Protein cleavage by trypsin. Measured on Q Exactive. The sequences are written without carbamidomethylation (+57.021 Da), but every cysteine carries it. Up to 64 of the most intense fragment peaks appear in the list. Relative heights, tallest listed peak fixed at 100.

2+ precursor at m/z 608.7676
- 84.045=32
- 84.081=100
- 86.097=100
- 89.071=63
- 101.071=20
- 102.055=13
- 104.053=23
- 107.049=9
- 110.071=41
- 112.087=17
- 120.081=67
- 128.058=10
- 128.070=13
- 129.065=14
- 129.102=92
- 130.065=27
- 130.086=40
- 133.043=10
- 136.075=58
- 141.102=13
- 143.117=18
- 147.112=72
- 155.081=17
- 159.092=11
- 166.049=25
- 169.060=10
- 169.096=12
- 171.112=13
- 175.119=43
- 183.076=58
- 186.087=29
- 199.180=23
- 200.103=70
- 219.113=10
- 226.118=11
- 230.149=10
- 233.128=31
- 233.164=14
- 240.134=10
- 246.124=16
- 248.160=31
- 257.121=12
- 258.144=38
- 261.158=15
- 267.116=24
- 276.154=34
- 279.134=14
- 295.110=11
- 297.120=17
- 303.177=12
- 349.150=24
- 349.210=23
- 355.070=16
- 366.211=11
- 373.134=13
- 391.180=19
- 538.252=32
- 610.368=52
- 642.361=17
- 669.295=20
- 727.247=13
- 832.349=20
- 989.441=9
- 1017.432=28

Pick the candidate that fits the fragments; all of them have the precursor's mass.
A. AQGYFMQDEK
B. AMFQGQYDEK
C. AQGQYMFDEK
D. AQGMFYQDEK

Chosen: C (AQGQYMFDEK).

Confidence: 0.99
Matched peaks: E-H2O immonium (84.045), K-NH3 immonium (84.081), Q immonium (101.071), E immonium (102.055), M immonium (104.053), F immonium (120.081), y1-H2O (129.102), y1-NH3 (130.086), Y immonium (136.075), y1 (147.112), b2-NH3 (183.076), b2 (200.103), b3 (257.121), y2-H2O (258.144), y2 (276.154), int. GQY (349.150), y3 (391.180), y4 (538.252), y5 (669.295), y6 (832.349), y8 (1017.432)